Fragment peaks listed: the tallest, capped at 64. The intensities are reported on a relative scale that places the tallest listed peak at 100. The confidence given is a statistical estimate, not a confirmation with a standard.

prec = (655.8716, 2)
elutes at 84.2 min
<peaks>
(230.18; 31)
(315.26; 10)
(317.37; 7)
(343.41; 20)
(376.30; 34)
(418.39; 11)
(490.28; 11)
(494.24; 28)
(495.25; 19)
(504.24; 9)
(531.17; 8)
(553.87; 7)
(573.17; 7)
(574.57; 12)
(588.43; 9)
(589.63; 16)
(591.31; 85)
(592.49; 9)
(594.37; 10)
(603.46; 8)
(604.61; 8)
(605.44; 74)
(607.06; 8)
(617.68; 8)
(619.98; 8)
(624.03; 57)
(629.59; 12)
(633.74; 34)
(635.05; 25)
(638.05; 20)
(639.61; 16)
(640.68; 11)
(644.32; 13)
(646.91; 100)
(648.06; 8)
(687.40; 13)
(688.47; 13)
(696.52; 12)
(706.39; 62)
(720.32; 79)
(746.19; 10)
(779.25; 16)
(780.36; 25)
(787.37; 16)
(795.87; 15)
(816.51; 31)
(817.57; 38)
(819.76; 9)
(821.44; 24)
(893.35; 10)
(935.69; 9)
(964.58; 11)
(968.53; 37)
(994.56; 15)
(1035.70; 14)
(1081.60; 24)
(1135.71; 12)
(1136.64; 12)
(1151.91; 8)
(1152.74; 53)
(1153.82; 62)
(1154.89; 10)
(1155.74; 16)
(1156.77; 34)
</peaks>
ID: [TMT6plex]-LFDDSQK[TMT6plex]
Chance of being right: 99%
Modified residues: a TMT 6/10/11-plex tag on the N-terminus and a TMT 6/10/11-plex tag on K7; Chemical formula: C53[13C]8H97N11[15N]2O18; Monoisotopic mass: 1309.7284 Da; Error: +0.2 ppm; Intensity explained: 38%; Cleavages seen: 6 of 6; From protein: 26S proteasome regulatory subunit 6B (PAPYR_3139, A0ABQ8UPX1); Neutral mass: 1309.729 Da; Order not shown by the fragments: none
Fragment matches:
<peaks>
(230.18; 31) ?
(315.26; 10) a_1
(317.37; 7) ?
(343.41; 20) b_1
(376.30; 34) y_1
(418.39; 11) ?
(490.28; 11) b_2
(494.24; 28) ?
(495.25; 19) ?
(504.24; 9) y_2
(531.17; 8) ?
(553.87; 7) ?
(573.17; 7) ?
(574.57; 12) ?
(588.43; 9) ?
(589.63; 16) ?
(591.31; 85) y_3
(592.49; 9) y_3+i
(594.37; 10) ?
(603.46; 8) ?
(604.61; 8) ?
(605.44; 74) b_3
(607.06; 8) ?
(617.68; 8) ?
(619.98; 8) ?
(624.03; 57) ?
(629.59; 12) ?
(633.74; 34) ?
(635.05; 25) ?
(638.05; 20) ?
(639.61; 16) ?
(640.68; 11) ?
(644.32; 13) ?
(646.91; 100) precursor-H2O^2
(648.06; 8) ?
(687.40; 13) ?
(688.47; 13) ?
(696.52; 12) ?
(706.39; 62) y_4
(720.32; 79) b_4
(746.19; 10) ?
(779.25; 16) ?
(780.36; 25) ?
(787.37; 16) ?
(795.87; 15) ?
(816.51; 31) ?
(817.57; 38) ?
(819.76; 9) ?
(821.44; 24) y_5
(893.35; 10) ?
(935.69; 9) ?
(964.58; 11) ?
(968.53; 37) y_6
(994.56; 15) ?
(1035.70; 14) ?
(1081.60; 24) ?
(1135.71; 12) ?
(1136.64; 12) ?
(1151.91; 8) ?
(1152.74; 53) ?
(1153.82; 62) ?
(1154.89; 10) ?
(1155.74; 16) ?
(1156.77; 34) ?
</peaks>

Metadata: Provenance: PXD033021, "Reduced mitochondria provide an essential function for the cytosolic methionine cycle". Taxonomy: Paratrimastix pyriformis. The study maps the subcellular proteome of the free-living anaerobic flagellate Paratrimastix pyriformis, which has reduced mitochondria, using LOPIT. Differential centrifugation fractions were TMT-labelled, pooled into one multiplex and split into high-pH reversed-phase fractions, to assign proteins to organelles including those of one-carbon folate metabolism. The sample: material: cells; tmt channels: differential centrifugation subcellular fractions (LOPIT). Proteolysis was carried out with trypsin. Peptides were fragmented with CID and the spectra were recorded on Orbitrap Fusion. Low-resolution MS/MS; allow 0.5 m/z on fragment masses.